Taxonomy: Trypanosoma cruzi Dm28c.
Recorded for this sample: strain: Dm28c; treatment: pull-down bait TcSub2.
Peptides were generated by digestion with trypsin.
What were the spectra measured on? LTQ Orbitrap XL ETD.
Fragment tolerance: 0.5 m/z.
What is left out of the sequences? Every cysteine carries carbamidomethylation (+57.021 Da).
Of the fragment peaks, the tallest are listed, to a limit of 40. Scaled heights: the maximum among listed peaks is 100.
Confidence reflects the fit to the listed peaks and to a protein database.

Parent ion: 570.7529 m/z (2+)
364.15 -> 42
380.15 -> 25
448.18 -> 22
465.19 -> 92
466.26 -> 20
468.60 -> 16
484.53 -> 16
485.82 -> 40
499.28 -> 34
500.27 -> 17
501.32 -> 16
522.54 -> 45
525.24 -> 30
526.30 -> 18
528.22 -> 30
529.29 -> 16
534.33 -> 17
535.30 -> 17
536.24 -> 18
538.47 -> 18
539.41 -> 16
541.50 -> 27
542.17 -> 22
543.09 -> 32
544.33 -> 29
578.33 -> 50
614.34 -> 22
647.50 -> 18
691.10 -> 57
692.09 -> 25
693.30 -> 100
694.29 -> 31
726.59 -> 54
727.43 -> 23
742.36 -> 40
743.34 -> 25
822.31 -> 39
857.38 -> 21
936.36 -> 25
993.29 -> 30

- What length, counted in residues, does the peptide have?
  10 residues long.

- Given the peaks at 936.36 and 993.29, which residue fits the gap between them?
  A gap of 56.93 fits glycine (G), residue mass 57.02.

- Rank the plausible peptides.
  FGNEDLTCGK (almost certain, 99%)

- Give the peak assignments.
  364.15: y3 | 448.18: b4 | 465.19: y4 | 466.26: y4 isotope | 468.60: y8 2+ | 578.33: y5 | 693.30: y6 | 694.29: y6 isotope | 822.31: y7 | 936.36: y8 | 993.29: y9